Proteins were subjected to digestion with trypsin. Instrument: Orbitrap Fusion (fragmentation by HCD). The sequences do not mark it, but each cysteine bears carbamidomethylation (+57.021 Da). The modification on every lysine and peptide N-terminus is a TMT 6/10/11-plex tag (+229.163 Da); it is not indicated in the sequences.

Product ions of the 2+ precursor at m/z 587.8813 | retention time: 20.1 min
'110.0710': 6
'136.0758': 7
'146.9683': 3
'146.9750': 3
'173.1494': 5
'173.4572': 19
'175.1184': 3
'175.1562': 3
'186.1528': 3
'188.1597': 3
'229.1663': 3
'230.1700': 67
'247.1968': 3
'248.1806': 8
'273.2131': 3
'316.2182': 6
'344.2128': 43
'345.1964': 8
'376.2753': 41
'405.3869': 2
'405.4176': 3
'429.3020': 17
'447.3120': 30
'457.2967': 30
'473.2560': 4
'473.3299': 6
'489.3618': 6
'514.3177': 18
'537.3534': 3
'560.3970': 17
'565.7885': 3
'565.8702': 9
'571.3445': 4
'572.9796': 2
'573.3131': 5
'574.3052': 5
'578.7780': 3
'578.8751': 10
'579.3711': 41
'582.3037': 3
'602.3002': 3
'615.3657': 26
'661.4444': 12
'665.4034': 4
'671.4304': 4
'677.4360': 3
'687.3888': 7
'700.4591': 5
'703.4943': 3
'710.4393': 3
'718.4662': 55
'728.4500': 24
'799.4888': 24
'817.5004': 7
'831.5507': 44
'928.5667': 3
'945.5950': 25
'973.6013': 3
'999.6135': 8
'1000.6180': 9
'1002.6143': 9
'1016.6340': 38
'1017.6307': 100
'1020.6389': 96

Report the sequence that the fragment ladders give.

With m/z 587.8813 and charge 2+, the precursor has a neutral mass of 1173.748 Da.

The y-ion series, read from the C-terminus, with a start of 19.018 (water plus a proton):
y1 376.2753: +357.2575 = K(+229.16)
y2 447.3120: +71.0367 = A
y3 560.3970: +113.0850 = L/I
y4 661.4444: +101.0474 = T
y5 718.4662: +57.0218 = G
y6 831.5507: +113.0845 = L/I
Taking the last y ion from MH+ leaves 343.20 = N with the terminal +229.16

b series, reading in from the N-terminus, initial value a proton (1.007):
b1 344.2128: +343.2055 = N with the terminal +229.16
b2 457.2967: +113.0839 = L/I
b3 514.3177: +57.0210 = G
b4 615.3657: +101.0480 = T
b5 728.4500: +113.0843 = L/I
b6 799.4888: +71.0388 = A
The last b ion falls 357.26 short of MH+ minus water, which corresponds to K(+229.16)

So the match is NLGTIAK, and its mass works out to 1173.749 Da. Caveat: nothing in these steps tells L from I.

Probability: 0.99
What each peak is:
cleaved tag	230.1700
a(1)	316.2182
b(1)	344.2128
y(1)	376.2753
a(2)	429.3020
y(2)	447.3120
b(2)	457.2967
b(3)	514.3177
y(3)	560.3970
p-18^2	578.8751
p-17^2	579.3711
b(4)	615.3657
y(4)	661.4444
y(5)-18	700.4591
b(5)-18	710.4393
y(5)	718.4662
b(5)	728.4500
b(6)	799.4888
y(6)	831.5507